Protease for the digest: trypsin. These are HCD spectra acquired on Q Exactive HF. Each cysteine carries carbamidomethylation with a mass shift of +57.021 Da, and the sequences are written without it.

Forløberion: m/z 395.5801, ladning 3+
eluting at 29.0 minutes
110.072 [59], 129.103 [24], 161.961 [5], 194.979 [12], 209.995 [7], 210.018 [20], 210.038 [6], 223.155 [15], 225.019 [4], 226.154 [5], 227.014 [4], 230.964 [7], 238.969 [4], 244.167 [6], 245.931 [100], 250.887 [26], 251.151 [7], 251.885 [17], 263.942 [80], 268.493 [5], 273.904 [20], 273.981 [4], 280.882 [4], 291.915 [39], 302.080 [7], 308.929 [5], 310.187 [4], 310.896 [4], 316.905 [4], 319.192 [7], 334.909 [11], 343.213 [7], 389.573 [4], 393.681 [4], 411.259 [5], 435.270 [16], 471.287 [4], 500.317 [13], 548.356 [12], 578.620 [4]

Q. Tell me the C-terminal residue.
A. Lysine, written K.

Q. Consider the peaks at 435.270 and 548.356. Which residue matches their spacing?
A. Observed difference: 113.086. Matching residue: leucine or isoleucine (L/I). Residue mass: 113.084.

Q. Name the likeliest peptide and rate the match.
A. HLIAIHAGKPK
ID confidence: 99%

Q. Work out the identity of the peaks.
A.
110.072  imm H
129.103  y1-18
223.155  a2
226.154  y2-18
244.167  y2
251.151  b2
319.192  y6^2
343.213  b6^2
389.573  precursor-18^3
411.259  y8^2
435.270  b4
471.287  b9^2
500.317  y5
548.356  b5

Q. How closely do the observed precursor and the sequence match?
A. The calculated m/z is 395.5803, so the error is -0.4 ppm.